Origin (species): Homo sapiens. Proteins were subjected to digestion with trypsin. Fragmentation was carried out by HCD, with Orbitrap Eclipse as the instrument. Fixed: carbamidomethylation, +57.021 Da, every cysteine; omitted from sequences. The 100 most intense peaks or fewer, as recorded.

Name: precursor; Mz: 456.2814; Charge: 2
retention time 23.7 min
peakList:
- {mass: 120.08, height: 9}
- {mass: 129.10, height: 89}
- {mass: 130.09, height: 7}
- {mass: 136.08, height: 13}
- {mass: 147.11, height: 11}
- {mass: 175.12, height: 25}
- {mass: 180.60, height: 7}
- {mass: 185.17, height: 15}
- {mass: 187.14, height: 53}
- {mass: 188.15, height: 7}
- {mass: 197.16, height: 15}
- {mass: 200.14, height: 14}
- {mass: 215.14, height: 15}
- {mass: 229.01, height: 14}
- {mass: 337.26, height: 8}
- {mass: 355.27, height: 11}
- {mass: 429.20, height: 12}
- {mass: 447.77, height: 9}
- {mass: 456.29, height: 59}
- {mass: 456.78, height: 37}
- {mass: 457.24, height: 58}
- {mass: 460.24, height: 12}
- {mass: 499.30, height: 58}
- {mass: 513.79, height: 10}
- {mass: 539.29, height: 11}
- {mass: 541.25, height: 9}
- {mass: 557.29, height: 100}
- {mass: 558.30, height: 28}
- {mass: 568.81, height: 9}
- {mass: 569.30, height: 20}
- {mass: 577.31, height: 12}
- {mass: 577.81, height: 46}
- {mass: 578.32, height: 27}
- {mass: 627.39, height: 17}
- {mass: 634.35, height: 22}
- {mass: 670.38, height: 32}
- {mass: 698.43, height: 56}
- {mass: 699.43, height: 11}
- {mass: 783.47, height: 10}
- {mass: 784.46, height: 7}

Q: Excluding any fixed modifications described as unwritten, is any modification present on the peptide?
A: Negative.

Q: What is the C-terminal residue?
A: K (lysine).

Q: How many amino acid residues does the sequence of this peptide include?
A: Peptide length = 8 residues.

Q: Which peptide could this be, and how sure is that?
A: KLLPPSEK (very high)

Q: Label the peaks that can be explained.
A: 129.10 -> y1-H2O | 130.09 -> y1-NH3 | 147.11 -> y1 | 337.26 -> b3-H2O | 355.27 -> b3 | 447.77 -> precursor-NH3^2+ | 460.24 -> y4 | 539.29 -> y5-H2O | 557.29 -> y5 | 558.30 -> y5 13C | 670.38 -> y6 | 783.47 -> y7